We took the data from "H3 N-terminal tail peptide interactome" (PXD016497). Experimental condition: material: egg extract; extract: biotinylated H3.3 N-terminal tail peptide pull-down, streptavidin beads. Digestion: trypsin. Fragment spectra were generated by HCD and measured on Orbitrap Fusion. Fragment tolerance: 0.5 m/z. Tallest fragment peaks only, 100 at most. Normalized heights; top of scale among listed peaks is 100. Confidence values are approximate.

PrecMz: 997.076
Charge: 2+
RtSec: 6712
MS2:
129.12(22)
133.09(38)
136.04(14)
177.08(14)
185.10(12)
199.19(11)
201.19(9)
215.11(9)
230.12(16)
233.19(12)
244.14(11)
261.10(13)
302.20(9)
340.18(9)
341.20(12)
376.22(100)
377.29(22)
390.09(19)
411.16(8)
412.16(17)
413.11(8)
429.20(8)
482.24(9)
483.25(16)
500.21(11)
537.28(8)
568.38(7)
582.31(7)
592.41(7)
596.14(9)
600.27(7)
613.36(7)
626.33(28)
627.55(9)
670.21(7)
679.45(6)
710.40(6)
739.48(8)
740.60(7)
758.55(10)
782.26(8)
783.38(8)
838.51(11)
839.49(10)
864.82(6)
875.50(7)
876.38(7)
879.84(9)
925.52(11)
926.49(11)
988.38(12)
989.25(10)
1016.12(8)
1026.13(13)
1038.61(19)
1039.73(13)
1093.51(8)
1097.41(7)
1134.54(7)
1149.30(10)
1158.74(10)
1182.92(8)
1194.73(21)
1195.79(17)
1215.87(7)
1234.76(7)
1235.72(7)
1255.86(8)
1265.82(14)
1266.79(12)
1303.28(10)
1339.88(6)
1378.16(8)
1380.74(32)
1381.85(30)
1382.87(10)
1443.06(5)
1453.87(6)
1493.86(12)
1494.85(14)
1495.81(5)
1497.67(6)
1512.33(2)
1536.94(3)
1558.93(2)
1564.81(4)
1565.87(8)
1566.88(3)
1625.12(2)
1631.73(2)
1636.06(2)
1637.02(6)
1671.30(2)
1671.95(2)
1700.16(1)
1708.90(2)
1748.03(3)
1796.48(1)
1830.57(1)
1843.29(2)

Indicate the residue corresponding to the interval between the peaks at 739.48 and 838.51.
The difference is 99.03, which corresponds to valine (V), residue mass 99.07.

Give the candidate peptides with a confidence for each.
QTQAAIDAGVLSVLPQLLR, 99%

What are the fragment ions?
b2 = 230.12, b3-18 = 340.18, b3-17 = 341.20, b4-18 = 411.16, b4-17 = 412.16, b4 = 429.20, b5-18 = 482.24, b5-17 = 483.25, b5 = 500.21, b6-17 = 596.14, b6 = 613.36, y5 = 626.33, b7-18 = 710.40, y6 = 739.48, b8-17 = 782.26, y7 = 838.51, y8 = 925.52, y9 = 1038.61, y9 isotope = 1039.73, y11 = 1194.73, y11 isotope = 1195.79, y12 = 1265.82, y12 isotope = 1266.79, y13 = 1380.74, y13 isotope = 1381.85, y14 = 1493.86, y14 isotope = 1494.85, y16 = 1636.06

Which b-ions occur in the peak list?
b2, b4, b5 and b6.